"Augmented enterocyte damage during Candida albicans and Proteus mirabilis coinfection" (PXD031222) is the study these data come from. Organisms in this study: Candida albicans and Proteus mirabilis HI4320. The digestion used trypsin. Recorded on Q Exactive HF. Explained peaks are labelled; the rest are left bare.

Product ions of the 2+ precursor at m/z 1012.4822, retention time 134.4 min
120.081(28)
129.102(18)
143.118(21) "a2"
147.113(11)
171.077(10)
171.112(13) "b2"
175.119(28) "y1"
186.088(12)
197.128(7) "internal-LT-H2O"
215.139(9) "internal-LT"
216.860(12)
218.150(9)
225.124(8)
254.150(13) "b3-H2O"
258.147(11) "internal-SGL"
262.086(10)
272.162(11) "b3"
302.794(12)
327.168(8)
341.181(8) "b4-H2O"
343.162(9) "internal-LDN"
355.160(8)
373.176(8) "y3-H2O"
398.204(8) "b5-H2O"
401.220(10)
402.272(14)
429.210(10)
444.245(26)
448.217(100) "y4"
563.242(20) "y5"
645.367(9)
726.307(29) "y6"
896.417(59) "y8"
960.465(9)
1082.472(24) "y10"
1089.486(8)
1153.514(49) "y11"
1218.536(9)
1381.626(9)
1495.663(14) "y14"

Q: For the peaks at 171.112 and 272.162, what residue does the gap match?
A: The gap comes to 101.050. The residue that fits is threonine (T), residue mass 101.048.

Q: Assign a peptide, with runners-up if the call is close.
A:
#1 GLTSGLDNLAADGIYN[Deamidated]GSER	98%

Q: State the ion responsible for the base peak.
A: That peak, m/z 448.217, is y4: the last 4 residues (GSER), charge 1+.

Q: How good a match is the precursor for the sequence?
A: The error is +0.2 ppm relative to the theoretical m/z of 1012.4820.